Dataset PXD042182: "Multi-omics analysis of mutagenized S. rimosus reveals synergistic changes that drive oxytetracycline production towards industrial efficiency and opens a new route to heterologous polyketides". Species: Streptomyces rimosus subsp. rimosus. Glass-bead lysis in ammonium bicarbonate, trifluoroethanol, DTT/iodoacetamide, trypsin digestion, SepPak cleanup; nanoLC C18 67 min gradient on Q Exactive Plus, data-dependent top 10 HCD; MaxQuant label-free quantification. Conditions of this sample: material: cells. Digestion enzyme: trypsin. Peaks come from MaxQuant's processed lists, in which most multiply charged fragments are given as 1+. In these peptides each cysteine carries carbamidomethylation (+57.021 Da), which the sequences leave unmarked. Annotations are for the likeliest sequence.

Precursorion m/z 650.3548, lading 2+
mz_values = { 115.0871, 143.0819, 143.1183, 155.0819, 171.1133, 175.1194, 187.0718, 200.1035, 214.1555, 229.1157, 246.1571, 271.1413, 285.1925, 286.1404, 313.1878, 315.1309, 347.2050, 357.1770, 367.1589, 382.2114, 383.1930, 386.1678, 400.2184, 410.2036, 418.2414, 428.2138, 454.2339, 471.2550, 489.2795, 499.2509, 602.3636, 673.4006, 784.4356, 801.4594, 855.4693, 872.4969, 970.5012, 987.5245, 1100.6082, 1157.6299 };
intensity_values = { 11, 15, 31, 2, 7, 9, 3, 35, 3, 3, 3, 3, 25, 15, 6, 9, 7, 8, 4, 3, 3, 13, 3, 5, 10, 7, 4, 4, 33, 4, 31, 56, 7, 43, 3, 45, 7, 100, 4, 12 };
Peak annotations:
y1 +R: 175.1194
y2 +A: 246.1571
y3 +T: 347.2050
y4 +A: 418.2414
y5 +A: 489.2795
y6 +I: 602.3636
y7 +A: 673.4006
y8 +Q: 801.4594
y9 +A: 872.4969
y10 +D: 987.5245
y11 +I: 1100.6082
y12 +G: 1157.6299
b2 +AA: 143.0819
b3 +G: 200.1035
b4 +I: 313.1878
b5 +D: 428.2138
b6 +A: 499.2509
y8-NH3: 784.4356
y9-NH3: 855.4693
y10-NH3: 970.5012
b5-H2O: 410.2036
a2: 115.0871
a4: 285.1925
a5: 400.2184
a6: 471.2550
int GI-CO: 143.1183
int GI: 171.1133
int DA: 187.0718
int AQA: 271.1413
int GID: 286.1404
int DAQ: 315.1309
int AGID: 357.1770
int DAQA: 386.1678
Potential peptides:
1) AAGIDAQAIAATAR: 99%
Modified residues: none | Formula: C54H94N18O19 | Calculated monoisotopic mass: 1298.6943 Da | Share of listed intensity explained: 97% | Bonds covered: 12 of 13 | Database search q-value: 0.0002 | Protein: Transketolase 2 (tktB, A0ABY3YVY9) | Species: Streptomyces rimosus | Observed mass: 1298.695 Da